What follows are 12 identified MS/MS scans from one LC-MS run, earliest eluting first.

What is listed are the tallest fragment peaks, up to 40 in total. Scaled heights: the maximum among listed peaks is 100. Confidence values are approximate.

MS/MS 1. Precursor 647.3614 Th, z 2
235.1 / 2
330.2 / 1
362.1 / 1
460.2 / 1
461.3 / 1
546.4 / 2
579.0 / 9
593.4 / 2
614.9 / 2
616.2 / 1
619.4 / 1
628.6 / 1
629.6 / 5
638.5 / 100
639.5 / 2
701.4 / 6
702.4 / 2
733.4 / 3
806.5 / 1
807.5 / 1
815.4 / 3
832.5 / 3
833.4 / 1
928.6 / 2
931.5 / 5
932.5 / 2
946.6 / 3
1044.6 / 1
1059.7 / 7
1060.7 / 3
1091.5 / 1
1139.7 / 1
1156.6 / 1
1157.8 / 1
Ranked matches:
1. HPIQEVTLGATK | probable
Ion assignments: 638.5 prec-18^2+ | 579.0 y11^2+ | 1059.7 y10 | 946.6 y9 | 1060.7 y10 isotope | 235.1 b2

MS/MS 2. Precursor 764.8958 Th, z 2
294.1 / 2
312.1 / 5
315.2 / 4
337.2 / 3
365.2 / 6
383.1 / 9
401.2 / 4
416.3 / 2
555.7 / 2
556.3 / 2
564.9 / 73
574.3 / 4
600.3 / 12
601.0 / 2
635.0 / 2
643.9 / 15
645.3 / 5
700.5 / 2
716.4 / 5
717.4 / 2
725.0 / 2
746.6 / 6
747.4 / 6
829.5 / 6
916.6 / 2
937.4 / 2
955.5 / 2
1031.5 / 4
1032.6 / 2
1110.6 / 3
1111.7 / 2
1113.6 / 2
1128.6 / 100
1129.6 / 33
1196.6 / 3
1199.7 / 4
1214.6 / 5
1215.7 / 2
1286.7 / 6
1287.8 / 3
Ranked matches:
1. EISAPDSLAASATPAK | confident
Ion assignments: 1128.6 y12 | 564.9 y12^2+ | 1129.6 y12 isotope | 643.9 y14^2+ | 600.3 y13^2+ | 383.1 b4-18 | 1286.7 y14 | 829.5 y9 | 312.1 b3-18 | 645.3 y7 | 1214.6 b13 | 716.4 y8 | 315.2 y3 | 1199.7 y13 | 574.3 y6 | 401.2 b4 | 1031.5 y11 | 1196.6 b13-18 | 1110.6 y12-18 | 1287.8 y14 isotope | 416.3 y4 | 916.6 y10 | 717.4 y8 isotope | 937.4 b10-18 | 556.3 y6-18 | 1032.6 y11 isotope | 1113.6 b12 | 1111.7 y12-18 isotope | 1215.7 b13 isotope | 955.5 b10

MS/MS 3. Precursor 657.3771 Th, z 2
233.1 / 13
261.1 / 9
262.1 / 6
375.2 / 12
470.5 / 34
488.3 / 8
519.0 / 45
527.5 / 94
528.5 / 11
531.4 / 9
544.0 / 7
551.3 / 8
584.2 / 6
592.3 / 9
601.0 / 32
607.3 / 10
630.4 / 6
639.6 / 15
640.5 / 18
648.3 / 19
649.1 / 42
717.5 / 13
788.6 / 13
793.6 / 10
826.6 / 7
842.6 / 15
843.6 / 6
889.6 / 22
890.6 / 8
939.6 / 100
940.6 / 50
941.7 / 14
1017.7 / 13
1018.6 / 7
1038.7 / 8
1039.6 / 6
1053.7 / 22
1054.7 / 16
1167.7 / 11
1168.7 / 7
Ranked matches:
1. IFNPPKELVEK | confident
Ion assignments: 939.6 y8 | 527.5 y9^2+ | 940.6 y8 isotope | 470.5 y8^2+ or b8^2+ | 601.0 y10^2+ | 1053.7 y9 | 648.3 prec-18^2+ | 1054.7 y9 isotope | 842.6 y7 | 233.1 a2 | 375.2 y3 or b3 | 1167.7 b10 | 261.1 b2 | 551.3 b5-18 | 1038.7 b9 | 488.3 y4 | 1168.7 b10 isotope | 826.6 b7 | 1039.6 b9 isotope | 843.6 y7 isotope

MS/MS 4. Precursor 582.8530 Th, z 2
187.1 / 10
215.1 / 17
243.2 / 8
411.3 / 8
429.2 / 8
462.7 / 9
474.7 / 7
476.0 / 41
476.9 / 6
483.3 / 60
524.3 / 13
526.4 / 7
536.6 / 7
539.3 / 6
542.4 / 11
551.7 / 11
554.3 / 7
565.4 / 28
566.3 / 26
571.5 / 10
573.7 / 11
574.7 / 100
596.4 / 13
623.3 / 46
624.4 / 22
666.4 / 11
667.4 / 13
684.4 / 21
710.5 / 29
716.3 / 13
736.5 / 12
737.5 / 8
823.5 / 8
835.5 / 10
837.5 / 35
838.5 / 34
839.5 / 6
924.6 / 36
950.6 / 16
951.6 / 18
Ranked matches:
1. TLITLPEHLK | confident
Ion assignments: 574.7 prec-17^2+ | 623.3 y5 | 476.0 y8^2+ | 837.5 y7 | 624.4 y5 isotope | 215.1 b2 | 950.6 y8 | 524.3 b5-18 | 736.5 y6 | 573.7 prec-18^2+ | 542.4 b5 | 187.1 a2 | 429.2 b4 | 411.3 b4-18 | 243.2 y2-17 | 526.4 y4

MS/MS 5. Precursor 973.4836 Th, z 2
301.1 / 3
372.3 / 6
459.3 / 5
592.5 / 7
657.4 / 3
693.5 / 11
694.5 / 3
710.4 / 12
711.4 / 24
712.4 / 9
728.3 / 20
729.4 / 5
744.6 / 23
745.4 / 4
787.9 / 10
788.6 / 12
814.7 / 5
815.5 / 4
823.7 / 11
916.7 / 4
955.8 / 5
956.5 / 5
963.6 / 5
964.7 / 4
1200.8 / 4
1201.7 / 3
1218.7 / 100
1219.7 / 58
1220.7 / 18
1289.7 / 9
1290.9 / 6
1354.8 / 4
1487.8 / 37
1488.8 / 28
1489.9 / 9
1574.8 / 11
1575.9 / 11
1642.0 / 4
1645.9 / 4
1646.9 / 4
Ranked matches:
1. NWASPTAPGTGNSITSVTGK | probable
Ion assignments: 1218.7 y13 | 1219.7 y13 isotope | 1487.8 y16 | 1488.8 y16 isotope | 711.4 b7-17 | 744.6 y16^2+ | 728.3 b7 | 710.4 b7-18 | 823.7 y18^2+ | 1574.8 y17 | 1575.9 y17 isotope | 787.9 y17^2+ | 1289.7 y14 | 712.4 b7-17 isotope | 592.5 y6 | 372.3 b3 | 1290.9 y14 isotope | 729.4 b7 isotope | 963.6 y10 | 459.3 b4 | 1642.0 b17 | 1646.9 y18 isotope | 1200.8 y13-18 | 1354.8 b14 | 916.7 y19^2+ | 1645.9 y18 | 301.1 b2 | 657.4 b6 | 1201.7 y13-18 isotope

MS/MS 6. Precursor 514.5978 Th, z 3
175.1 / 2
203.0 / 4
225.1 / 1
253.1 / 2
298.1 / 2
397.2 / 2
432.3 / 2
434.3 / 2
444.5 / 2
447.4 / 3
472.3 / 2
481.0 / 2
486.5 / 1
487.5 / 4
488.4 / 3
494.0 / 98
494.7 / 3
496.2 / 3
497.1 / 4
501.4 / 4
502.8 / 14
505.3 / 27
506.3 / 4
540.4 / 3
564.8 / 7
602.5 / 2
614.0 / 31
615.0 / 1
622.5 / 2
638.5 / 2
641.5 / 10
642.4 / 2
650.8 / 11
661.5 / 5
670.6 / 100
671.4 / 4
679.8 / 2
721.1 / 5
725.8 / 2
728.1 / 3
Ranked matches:
1. TTIFRFDGVPM[Oxidation]GGK | confident
Ion assignments: 670.6 y12^2+ | 614.0 y11^2+ | 505.3 y5 | 641.5 b11^2+ | 721.1 y13^2+ | 203.0 b2 | 506.3 y5 isotope | 540.4 y10^2+ | 175.1 a2

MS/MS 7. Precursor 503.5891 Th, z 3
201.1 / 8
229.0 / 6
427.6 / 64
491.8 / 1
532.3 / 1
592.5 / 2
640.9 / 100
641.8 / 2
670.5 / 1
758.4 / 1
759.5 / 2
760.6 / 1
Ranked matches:
1. DIPEADVVAVMGHR | probable
Ion assignments: 640.9 y12^2+ | 427.6 y12^3+ | 201.1 a2 | 229.0 b2

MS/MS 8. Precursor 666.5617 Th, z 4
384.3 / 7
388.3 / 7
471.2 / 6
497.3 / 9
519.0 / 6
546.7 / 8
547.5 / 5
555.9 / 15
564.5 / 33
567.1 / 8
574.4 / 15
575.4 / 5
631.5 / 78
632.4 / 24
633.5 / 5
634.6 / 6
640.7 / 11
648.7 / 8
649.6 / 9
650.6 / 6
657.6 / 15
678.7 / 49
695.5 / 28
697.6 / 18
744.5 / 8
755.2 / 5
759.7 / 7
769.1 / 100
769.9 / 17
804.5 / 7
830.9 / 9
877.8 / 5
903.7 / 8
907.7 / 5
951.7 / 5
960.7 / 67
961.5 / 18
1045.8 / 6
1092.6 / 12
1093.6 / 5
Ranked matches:
1. SIEMHHEEVPEAFPGDNIGWNVR | probable
Ion assignments: 769.1 b13^2+ | 631.5 y5 | 960.7 b17^2+ | 678.7 b18^3+ | 564.5 b15^3+ or y10^2+ | 695.5 b12^2+ | 632.4 y5 isotope | 697.6 b19^3+ | 574.4 y4 | 1092.6 b9 | 830.9 b22^3+ | 497.3 b8^2+ | 903.7 b16^2+ | 744.5 y6 | 388.3 y3 | 1045.8 b19^2+ | 951.7 b17-18^2+ | 575.4 y4 isotope | 1093.6 b9 isotope

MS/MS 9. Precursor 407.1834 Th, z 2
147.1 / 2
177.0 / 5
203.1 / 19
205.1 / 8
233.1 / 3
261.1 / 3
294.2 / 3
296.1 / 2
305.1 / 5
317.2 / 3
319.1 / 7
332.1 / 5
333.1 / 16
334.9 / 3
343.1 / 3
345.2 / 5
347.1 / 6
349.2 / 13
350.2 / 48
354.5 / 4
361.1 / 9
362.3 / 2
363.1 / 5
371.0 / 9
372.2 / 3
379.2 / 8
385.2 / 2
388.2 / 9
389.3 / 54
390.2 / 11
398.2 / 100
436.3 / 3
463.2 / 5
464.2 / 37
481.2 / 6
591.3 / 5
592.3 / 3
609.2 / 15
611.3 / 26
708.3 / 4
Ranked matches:
1. GFQMFPS | confident
Ion assignments: 398.2 prec-18^2+ | 350.2 y3 | 464.2 b4 | 611.3 b5 | 203.1 y2 | 333.1 b3 | 609.2 y5 | 205.1 b2 | 481.2 y4 | 463.2 y4-18 | 305.1 a3 | 591.3 y5-18 | 177.0 a2 | 332.1 y3-18 | 708.3 b6 | 436.3 a4

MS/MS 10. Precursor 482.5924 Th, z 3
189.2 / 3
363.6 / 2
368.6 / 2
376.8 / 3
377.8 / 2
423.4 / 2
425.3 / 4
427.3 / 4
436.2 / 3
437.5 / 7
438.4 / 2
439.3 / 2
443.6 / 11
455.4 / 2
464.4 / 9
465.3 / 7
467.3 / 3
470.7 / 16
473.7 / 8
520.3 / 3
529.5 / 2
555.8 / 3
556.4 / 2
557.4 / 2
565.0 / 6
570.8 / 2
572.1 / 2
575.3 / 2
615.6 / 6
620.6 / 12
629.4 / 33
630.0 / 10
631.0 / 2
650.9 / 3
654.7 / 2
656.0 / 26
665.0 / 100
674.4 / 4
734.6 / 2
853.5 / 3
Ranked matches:
1. EFREPIVSVAEAV | confident
Ion assignments: 665.0 b12^2+ | 629.4 b11^2+ | 656.0 b12-18^2+ | 470.7 b8-18^2+ | 620.6 b11-18^2+ | 565.0 b10^2+ | 427.3 b7-18^2+ | 674.4 y7 | 520.3 b9-18^2+ | 853.5 b7-18 | 189.2 y2 | 436.2 b7^2+ | 529.5 b9^2+ | 575.3 y6

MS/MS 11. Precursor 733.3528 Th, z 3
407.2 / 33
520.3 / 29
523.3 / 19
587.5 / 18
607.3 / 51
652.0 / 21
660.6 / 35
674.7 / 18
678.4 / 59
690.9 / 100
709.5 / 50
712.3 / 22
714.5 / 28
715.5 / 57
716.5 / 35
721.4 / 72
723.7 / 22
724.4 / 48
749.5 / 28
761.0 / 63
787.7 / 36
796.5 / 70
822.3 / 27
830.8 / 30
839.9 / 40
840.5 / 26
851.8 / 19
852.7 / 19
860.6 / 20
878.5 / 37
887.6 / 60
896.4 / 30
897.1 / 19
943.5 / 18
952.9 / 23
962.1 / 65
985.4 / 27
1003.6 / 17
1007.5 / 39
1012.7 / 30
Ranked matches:
1. NLHEIGPDDSIEEAASIMTR | confident
Ion assignments: 796.5 y15^2+ or b15^2+ | 962.1 b18^2+ | 761.0 b14^2+ | 678.4 y6 | 607.3 y5 or b5 | 839.9 b16^2+ | 1007.5 y9 | 878.5 y8 | 660.6 b12^2+ | 407.2 y3 | 896.4 b17^2+ | 1012.7 b19^2+ | 520.3 y4 | 749.5 y7 | 652.0 b12-18^2+ or y18-18^3+ | 587.5 b11-18^2+ | 1003.6 b19-18^2+

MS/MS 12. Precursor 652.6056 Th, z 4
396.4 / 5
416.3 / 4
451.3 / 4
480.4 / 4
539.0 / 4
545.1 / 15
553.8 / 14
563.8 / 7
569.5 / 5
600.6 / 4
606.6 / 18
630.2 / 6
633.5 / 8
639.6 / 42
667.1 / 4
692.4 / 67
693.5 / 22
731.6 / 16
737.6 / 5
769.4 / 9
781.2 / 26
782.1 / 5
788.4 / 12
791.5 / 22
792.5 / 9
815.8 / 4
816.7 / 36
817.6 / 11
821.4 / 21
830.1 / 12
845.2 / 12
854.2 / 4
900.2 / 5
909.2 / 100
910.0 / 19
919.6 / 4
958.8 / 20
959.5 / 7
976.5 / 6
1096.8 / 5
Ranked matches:
1. GTPIDEHKDLLIEVAGQVFELGVK | confident
Ion assignments: 909.2 b17^2+ | 692.4 y6 | 639.6 b18^3+ | 816.7 b15^2+ | 781.2 b14^2+ | 693.5 y6 isotope | 791.5 y7 | 821.4 b23^3+ | 958.8 b18^2+ | 606.6 b17^3+ | 731.6 b13^2+ or b20^3+ | 553.8 b10^2+ | 845.2 b16^2+ | 788.4 b22^3+ | 792.5 y7 isotope | 769.4 b21^3+ | 1096.8 b20^2+ | 396.4 y7^2+ | 667.1 b12^2+ | 919.6 y8 | 416.3 y4

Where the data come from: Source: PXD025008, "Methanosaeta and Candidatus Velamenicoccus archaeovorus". Sample details: run type: fraction series; organism: Methanosaeta and Candidatus Velamenicoccus archaeovorus (enrichment culture); material: cells; medium: methanogenic medium with limonene as carbon source; fraction: gel slice 10. Proteins were cut into peptides with trypsin. Which instrument and fragmentation? LTQ Orbitrap Velos and CID. MS2 resolution: low (0.5 m/z tolerance).